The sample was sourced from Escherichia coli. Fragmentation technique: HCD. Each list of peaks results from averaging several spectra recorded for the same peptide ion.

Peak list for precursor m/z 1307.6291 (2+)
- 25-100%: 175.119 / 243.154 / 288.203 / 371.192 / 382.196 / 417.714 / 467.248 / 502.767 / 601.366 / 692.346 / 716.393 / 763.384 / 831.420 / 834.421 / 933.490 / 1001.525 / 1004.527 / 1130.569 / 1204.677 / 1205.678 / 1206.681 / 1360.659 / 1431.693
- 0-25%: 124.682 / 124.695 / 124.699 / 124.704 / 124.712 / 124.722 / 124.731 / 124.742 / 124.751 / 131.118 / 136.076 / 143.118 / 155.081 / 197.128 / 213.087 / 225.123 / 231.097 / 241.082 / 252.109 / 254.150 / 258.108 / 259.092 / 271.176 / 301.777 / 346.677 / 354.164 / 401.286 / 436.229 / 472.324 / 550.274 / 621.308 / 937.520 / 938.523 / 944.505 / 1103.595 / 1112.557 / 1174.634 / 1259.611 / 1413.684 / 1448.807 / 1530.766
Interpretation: HNALNAAAAVAVAT[+79.9663]EEGIDDEAILR (99%)
Formula: C107H177N32O42P
Calculated mass: 2613.2436 Da
Share of listed intensity explained: 50%
Bonds covered: 22 of 24
From protein: UDP-N-acetylmuramate--L-alanine ligase (murC, P17952)
Protein positions: 292-316
Peak assignments:
  175.119 y(1)+
  288.203 y(2)+
  401.286 y(3)+
  472.324 y(4)+
  601.366 y(5)+
  716.393 y(6)+
  831.420 y(7)+
  944.505 y(8)+
  1001.525 y(9)+
  1130.569 y(10)+
  1259.611 y(11)+
  252.109 b(2)+
  436.229 b(4)+
  550.274 b(5)+
  621.308 b(6)+
  692.346 b(7)+
  763.384 b(8)+
  834.421 b(9)+
  933.490 b(10)+
  1004.527 b(11)+
  1103.595 b(12)+
  1174.634 b(13)+
  271.176 y(2)-NH3+
  1112.557 y(10)-H2O+
  1413.684 y(13)-H3PO4+
  231.097 EE-CO internal
  241.082 EE-H2O internal
  259.092 EE internal